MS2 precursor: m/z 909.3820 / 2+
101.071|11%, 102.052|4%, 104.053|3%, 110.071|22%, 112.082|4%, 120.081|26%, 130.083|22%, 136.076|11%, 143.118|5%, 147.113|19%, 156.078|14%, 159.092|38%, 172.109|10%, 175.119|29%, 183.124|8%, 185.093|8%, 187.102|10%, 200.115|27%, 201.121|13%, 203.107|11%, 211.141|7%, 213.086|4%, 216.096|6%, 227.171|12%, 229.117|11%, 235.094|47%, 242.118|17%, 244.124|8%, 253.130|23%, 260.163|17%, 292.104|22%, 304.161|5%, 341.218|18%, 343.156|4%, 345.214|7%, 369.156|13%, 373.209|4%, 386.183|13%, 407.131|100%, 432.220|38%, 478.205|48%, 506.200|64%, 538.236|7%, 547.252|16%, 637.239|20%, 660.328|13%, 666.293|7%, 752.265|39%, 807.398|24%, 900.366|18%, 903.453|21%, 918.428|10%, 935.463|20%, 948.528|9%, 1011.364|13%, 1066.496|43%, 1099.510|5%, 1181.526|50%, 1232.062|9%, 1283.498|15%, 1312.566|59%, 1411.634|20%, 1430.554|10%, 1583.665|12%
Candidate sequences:
#1 HN[Ammonia-loss]GDVMDMQFLDQER - 0.75
#2 another sequence or form - 0.25
Observed mass: 1816.749 Da
Identified fragments: 175.119 y1; 304.161 y2; 432.220 y3; 547.252 y4; 660.328 y5; 807.398 y6; 935.463 y7; 1066.496 y8; 1181.526 y9; 1312.566 y10; 1411.634 y11; 1583.665 y13; 292.104 b3; 407.131 b4; 506.200 b5; 637.239 b6; 752.265 b7; 1011.364 b9; 918.428 y7-NH3; 478.205 a5; 201.121 internal LD-CO; 229.117 internal LD; 101.071 imm. Q; 104.053 imm. M; 110.071 imm. H; 120.081 imm. F

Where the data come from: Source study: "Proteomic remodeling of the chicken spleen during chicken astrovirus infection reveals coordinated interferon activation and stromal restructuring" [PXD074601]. In terms of species, the sample is from Gallus gallus. Sample details: strain: specific-pathogen-free White Leghorn; material: spleen; time: 4 days post-infection. Proteins were subjected to digestion with trypsin. Analysis was carried out on Q Exactive.